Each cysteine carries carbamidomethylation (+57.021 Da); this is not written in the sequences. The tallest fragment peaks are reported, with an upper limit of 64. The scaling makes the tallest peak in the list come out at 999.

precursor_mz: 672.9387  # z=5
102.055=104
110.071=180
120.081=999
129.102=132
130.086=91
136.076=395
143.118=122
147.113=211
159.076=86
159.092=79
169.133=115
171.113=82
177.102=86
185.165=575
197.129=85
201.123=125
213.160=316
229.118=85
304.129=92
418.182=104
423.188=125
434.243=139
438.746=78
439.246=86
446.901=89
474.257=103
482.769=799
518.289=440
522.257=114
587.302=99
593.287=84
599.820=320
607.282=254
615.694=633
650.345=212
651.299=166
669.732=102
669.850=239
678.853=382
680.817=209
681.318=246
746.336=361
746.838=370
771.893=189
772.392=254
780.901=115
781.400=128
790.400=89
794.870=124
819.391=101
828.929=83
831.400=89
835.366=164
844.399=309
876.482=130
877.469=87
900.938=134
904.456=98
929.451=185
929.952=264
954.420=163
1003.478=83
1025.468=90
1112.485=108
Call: YQ[Deamidated]RVELNDGHFMPVLGFGTYAPPEVPRNR (65%); or YQRVELN[Deamidated]DGHFMPVLGFGTYAPPEVPRNR (35%)
These differ only in where the modification sits.
Neutral mass: 3359.657 Da
Peak assignments, assuming the first: imm. E (102.055), imm. H (110.071), imm. F (120.081), imm. Y (136.076), int LG-CO (143.118), int GT (159.076), int PV-CO (169.133), int LG (171.113), int VL-CO (185.165), int PV (197.129), int VE-CO (201.123), int VL (213.160), int VE (229.118), y7++ (434.243), y8-NH3++ (474.257), y8++ (482.769), y9++ (518.289), y10++ (599.820), b10++ (607.282), y11++ (650.345), y12-H2O++ (669.850), y12++ (678.853), b11++ (680.817), b11++ 13C (681.318), b12++ (746.336), b12++ 13C (746.838), y14-H2O++ (771.893), b6-H2O (772.392), y14++ (780.901), y21+++ (781.400), b13++ (794.870), y15-NH3++ (828.929), b14++ (844.399), b15++ (900.938), b7 (904.456), b16++ (929.451), b16++ 13C (929.952)

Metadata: Species: Homo sapiens. Sample conditions: method: Q Exactive, LC-MS/MS. The sample was digested using trypsin. Fragment ions were generated by HCD.